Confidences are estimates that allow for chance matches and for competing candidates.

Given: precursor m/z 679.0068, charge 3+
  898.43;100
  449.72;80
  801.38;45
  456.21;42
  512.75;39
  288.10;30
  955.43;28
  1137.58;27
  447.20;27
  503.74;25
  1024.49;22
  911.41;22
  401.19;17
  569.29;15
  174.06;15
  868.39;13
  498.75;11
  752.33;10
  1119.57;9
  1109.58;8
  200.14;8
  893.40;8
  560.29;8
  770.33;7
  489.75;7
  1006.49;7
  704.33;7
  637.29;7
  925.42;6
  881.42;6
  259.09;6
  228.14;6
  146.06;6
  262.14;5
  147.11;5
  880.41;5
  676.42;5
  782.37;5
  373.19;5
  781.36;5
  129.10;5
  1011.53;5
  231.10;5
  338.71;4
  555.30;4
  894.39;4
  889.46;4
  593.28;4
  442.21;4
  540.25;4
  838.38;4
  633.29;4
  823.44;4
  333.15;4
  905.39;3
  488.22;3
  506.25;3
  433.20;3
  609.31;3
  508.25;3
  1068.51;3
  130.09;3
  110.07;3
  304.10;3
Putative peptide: EEMHRVEILPPANQEDK
P(correct): 99%
PTMs: none
Theoretical neutral mass: 2033.9840 Da
Precursor mass error: +7.1 ppm
Explained intensity: 74%
Protein's organism: Homo sapiens
Measured neutral mass: 2033.999 Da
Marked peaks:
898.43 → y8
449.72 → y8++
801.38 → y7
456.21 → b7++
512.75 → b8++
1137.58 → b9
447.20 → b7-H2O++
503.74 → b8-H2O++
1024.49 → b8
911.41 → b7
401.19 → y7++
569.29 → b9++
1119.57 → b9-H2O
1109.58 → a9
893.40 → b7-H2O
560.29 → b9-H2O++
1006.49 → b8-H2O
704.33 → y6
637.29 → internal-PPANQE
881.42 → y8-H2O 13C
259.09 → b2
262.14 → y2
147.11 → y1
880.41 → y8-H2O
782.37 → b6
129.10 → y1-H2O
231.10 → a2
894.39 → b7-NH3
540.25 → internal-PANQE
633.29 → y5
823.44 → y14++
333.15 → b5-H2O++
609.31 → b10-NH3++
508.25 → internal-PPANQ
130.09 → y1-NH3
110.07 → H immonium

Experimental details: This one is from Homo sapiens. Peptides were produced with trypsin as the protease. Fragmentation = HCD.